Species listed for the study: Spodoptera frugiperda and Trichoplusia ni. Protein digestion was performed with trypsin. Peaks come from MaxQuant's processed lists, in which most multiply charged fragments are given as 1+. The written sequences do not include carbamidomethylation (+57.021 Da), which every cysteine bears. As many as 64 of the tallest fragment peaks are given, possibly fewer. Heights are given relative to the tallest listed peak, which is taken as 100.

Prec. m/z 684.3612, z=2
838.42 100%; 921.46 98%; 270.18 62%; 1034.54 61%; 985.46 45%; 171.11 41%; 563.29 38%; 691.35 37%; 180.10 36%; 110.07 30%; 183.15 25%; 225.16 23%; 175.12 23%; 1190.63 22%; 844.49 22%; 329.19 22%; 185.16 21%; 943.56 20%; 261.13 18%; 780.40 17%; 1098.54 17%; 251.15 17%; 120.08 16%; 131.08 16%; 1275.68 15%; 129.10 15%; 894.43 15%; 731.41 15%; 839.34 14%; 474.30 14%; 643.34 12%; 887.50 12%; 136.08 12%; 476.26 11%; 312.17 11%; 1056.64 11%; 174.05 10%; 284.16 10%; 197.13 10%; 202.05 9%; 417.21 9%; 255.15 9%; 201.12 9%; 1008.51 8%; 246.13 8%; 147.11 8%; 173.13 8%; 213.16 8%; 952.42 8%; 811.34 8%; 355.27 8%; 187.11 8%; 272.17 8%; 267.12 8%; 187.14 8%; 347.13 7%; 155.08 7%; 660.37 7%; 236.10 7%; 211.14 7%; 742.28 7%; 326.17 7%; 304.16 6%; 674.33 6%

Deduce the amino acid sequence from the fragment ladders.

With m/z 684.3612 and charge 2+, the precursor has a neutral mass of 1366.708 Da.

The y series goes from the C-terminus, and its starting value is water plus a proton (19.018):
y1 175.12: +156.10 = R
y2 272.17: +97.05 = P
y3 329.19: +57.02 = G
y4 476.26: +147.07 = F
y5 563.29: +87.03 = S
y6 691.35: +128.06 = Q
y7 838.42: +147.07 = F
y8 985.46: +147.04 = M(+15.99)
y9 1098.54: +113.08 = L/I
From the end of the y ladder to the whole peptide (MH+): 269.18 = a gap that could be L/I + R

Here is the b series, read from the N-terminus and starting from a proton (1.007):
b2 171.11: +170.10 = a gap that could be A + V, or G + L/I
b3 270.18: +99.07 = V

Putting the steps together: <gap 170.10>VLM[Oxidation]FQSFGPR. This is not a full sequence. L = Leu or Ile.

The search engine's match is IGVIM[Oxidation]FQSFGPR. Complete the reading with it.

IG accounts for the 170.10 gap (calc. 170.106).
Total: 1366.707 Da calculated, 1366.708 Da from the precursor.

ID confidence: firm
Labelled peaks: y1 = 175.12, y2 = 272.17, y3 = 329.19, y4 = 476.26, y5 = 563.29, y6 = 691.35, y7 = 838.42, y8 = 985.46, y9 = 1098.54, b2 = 171.11, b3 = 270.18, y2-NH3 = 255.15, y3-NH3 = 312.17, y6-NH3 = 674.33, y8-CH4SO = 921.46, y9-CH4SO = 1034.54, y11-CH4SO = 1190.63, internal GVIM[Oxidation] = 417.21, imm(F) = 120.08